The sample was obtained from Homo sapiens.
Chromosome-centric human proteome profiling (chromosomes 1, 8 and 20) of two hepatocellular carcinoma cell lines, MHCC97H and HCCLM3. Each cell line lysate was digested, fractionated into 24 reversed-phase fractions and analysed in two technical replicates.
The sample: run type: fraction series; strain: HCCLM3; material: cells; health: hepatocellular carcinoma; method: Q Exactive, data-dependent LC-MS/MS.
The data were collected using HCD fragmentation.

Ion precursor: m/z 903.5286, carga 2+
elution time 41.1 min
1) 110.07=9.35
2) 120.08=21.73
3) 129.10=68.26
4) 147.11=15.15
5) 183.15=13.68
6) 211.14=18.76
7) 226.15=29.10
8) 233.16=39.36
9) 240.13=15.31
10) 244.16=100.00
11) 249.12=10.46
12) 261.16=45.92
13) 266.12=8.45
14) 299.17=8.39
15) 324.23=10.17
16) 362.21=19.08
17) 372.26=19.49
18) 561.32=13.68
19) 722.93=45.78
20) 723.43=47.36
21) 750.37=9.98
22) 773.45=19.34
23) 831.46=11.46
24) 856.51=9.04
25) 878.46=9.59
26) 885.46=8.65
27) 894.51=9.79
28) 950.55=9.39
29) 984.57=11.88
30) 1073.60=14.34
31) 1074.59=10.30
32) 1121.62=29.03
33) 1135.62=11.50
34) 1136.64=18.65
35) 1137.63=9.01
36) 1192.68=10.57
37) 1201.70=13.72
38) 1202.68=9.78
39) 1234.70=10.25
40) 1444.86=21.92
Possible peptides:
1. IFTPLLHQIELEKPK 0.99
Modified residues: none
Elemental formula: C86H140N20O22
Monoisotopic mass: 1805.0451 Da
Protein: Glucose-6-phosphate 1-dehydrogenase (G6PD, P11413)
Protein positions: 464-478
Precursor neutral mass: 1805.043 Da
Residues whose order the peaks leave open: I1-F2, P4-L5, I9-E10, L11-E12
Marked peaks:
244.16,y(2)
129.10,y(1)-H2O
723.43,y(12)++ iso1
261.16,b(2)
722.93,y(12)++
233.16,a(2)
226.15,y(2)-H2O
1121.62,y(9)
1444.86,y(12)
120.08,imm(F)
372.26,y(3)
773.45,y(13)++
362.21,b(3)
211.14,int PL
147.11,y(1)
183.15,int PL-CO
561.32,y(9)++
984.57,y(8)
1192.68,b(10)
249.12,int FT
1234.70,y(10)
324.23,int PLL
894.51,parent-H2O++
950.55,b(8)
110.07,imm(H)
856.51,y(7)
266.12,int HQ